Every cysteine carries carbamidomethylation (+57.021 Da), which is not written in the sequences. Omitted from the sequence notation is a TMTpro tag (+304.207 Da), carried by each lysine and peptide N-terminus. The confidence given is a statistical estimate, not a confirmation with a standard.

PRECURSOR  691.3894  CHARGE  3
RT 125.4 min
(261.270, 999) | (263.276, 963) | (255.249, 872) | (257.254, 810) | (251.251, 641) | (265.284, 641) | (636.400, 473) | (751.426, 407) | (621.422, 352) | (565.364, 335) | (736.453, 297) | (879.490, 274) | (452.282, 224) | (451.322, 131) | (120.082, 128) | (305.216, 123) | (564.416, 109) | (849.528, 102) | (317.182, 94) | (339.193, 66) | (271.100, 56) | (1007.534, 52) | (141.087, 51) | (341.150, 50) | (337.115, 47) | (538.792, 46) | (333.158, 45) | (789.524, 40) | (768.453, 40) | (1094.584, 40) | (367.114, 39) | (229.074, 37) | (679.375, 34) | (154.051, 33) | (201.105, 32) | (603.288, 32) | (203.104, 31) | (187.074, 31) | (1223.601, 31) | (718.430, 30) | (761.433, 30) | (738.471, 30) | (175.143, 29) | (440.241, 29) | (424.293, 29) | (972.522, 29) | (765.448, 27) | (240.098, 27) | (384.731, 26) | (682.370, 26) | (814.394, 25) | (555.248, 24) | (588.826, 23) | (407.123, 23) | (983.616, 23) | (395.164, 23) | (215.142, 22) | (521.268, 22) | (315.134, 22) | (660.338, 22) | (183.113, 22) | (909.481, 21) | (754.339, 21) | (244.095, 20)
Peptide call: FLADQQSEIDGLK, 99%
Modifications: only the fixed ones; Calculated monoisotopic mass: 2071.1447 Da; Mass error: +0.8 ppm; Intensity explained: 31%; Source protein: Nucleoprotein TPR (Tpr, A0A8C2MUJ2); Location: 98-110; Taxon: Cricetulus griseus
Marked peaks: 451.322 y1; 621.422 y3; 736.453 y4; 849.528 y5; 452.282 b1; 565.364 b2; 636.400 b3; 751.426 b4; 879.490 b5; 1007.534 b6; 1094.584 b7; 1223.601 b8; 718.430 y4-H2O; 588.826 y8-NH3(2+); 424.293 a1; 120.082 imm F

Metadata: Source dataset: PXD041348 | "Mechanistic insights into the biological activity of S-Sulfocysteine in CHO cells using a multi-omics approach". The biological source of the sample is Cricetulus griseus. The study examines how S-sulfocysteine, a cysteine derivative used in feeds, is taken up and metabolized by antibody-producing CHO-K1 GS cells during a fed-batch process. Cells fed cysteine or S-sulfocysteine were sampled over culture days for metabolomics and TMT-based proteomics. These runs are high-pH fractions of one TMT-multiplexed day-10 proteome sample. Sample details: run type: fraction series; strain: CHO-K1 GS; material: cells; extract: tryptic peptides, high pH reversed-phase fraction; fraction: fraction 2. Proteins were cut into peptides with trypsin. Acquired on timsTOF Pro.